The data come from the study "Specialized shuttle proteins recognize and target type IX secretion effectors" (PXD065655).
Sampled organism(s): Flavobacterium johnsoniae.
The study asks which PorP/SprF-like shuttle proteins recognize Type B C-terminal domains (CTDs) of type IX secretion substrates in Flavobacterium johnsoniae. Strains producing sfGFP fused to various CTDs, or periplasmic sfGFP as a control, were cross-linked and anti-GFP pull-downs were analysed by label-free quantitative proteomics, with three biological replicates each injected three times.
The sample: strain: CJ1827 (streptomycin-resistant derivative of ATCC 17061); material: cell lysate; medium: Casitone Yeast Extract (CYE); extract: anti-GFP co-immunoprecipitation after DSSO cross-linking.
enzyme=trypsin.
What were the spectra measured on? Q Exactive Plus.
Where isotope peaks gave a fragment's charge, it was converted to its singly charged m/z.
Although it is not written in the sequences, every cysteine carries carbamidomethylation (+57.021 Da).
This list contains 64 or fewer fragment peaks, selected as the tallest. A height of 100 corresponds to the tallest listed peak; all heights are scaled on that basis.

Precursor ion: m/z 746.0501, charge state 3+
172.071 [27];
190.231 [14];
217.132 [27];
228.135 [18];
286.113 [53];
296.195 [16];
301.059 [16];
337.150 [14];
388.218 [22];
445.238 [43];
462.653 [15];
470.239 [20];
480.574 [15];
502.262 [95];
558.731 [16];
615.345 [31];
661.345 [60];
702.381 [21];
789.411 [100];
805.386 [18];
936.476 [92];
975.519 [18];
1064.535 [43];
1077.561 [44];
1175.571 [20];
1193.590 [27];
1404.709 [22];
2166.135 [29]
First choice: GNNLYAAQIVQQFSSLGGPGSK
Probability correct: 0.90
Modifications: none; Bond coverage: 10 of 21; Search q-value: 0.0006; Precursor neutral mass: 2235.128 Da; Order not shown by the fragments: G1-N2, L4-Q11, P19-K22
Ion assignments: 172.071 = b2, 228.135 = int(NL), 286.113 = b3, 388.218 = y4, 445.238 = y5, 502.262 = y6, 615.345 = y7, 702.381 = y8, 789.411 = y9, 936.476 = y10, 1064.535 = y11, 1175.571 = y12-NH3